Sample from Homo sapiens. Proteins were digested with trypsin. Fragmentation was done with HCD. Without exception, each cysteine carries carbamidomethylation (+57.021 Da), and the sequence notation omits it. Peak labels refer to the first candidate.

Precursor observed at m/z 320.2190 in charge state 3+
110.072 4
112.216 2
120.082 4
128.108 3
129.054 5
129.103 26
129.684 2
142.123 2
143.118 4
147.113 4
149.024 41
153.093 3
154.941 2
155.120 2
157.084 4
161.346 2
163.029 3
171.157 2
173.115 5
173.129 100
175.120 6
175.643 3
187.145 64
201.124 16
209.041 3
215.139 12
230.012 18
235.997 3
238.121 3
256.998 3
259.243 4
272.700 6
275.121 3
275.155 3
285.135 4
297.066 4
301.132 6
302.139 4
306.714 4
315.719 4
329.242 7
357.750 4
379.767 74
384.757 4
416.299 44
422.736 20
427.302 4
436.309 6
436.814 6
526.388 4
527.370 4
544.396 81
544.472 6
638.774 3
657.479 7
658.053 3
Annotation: 129.103 is y1-18; 147.113 is y1; 173.129 is a2; 187.145 is internal LT-28; 201.124 is b2; 215.139 is internal LT; 272.700 is y4^2; 329.242 is y5^2; 379.767 is y6^2; 416.299 is y3; 427.302 is y7-18^2; 436.309 is y7^2; 436.814 is y7^2+i; 526.388 is y4-18; 527.370 is y4-17; 544.396 is y4; 657.479 is y5
Peptide call: SLTIKLRK (confidence 0.99)
Molecular formula: C43H83N13O11; Precursor mass error: +1.7 ppm; Intensity explained: 69%; Source protein: E3 ubiquitin-protein ligase PPP1R11 (PPP1R11, O60927); Taxon: Homo sapiens; Observed mass: 957.635 Da; Order not shown by the fragments: L6-R7